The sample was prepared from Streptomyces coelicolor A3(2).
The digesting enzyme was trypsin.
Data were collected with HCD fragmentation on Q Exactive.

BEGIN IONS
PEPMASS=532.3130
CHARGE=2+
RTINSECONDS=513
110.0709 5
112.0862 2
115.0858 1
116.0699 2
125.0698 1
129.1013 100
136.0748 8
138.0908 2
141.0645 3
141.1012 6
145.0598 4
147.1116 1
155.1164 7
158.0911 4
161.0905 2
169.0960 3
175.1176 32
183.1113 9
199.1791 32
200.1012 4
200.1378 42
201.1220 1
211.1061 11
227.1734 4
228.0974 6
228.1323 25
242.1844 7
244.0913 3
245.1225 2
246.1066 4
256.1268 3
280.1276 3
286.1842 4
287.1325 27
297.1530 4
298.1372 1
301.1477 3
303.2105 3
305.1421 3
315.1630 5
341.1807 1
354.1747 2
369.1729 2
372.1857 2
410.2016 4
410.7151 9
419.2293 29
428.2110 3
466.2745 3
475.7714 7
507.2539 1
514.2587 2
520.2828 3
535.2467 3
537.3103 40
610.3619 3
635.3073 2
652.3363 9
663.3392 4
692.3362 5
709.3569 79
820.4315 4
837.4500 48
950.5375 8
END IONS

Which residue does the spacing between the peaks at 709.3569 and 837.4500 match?
The gap is 128.0931, which matches lysine (K), residue mass 128.0950.

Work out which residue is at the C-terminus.
R = arginine.

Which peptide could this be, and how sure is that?
ILKGDAYKR
Match probability: 0.99

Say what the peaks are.
imm(R-NH3) = 112.0862; imm(Y) = 136.0748; y1-NH3 = 158.0911; y1 = 175.1176; a2 = 199.1791; b2 = 227.1734; LK internal = 242.1844; GDA internal = 244.0913; y2-NH3 = 286.1842; KGD internal = 301.1477; y2 = 303.2105; KGDA internal = 372.1857; y7-NH3(2+) = 410.7151; y7(2+) = 419.2293; y3 = 466.2745; y8(2+) = 475.7714; y4-NH3 = 520.2828; y4 = 537.3103; y5-NH3 = 635.3073; y5 = 652.3363; y6-NH3 = 692.3362; y6 = 709.3569; y7-NH3 = 820.4315; y7 = 837.4500; y8 = 950.5375

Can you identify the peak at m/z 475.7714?
The peak at m/z 475.7714 comes from y8(2+), that is, the last 8 residues (LKGDAYKR), charge 2+.

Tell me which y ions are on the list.
y1, y2, y3, y4, y5, y6, y7 and y8.

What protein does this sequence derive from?
Large ribosomal subunit protein uL18 (rplR, P46788), residues 7 to 15.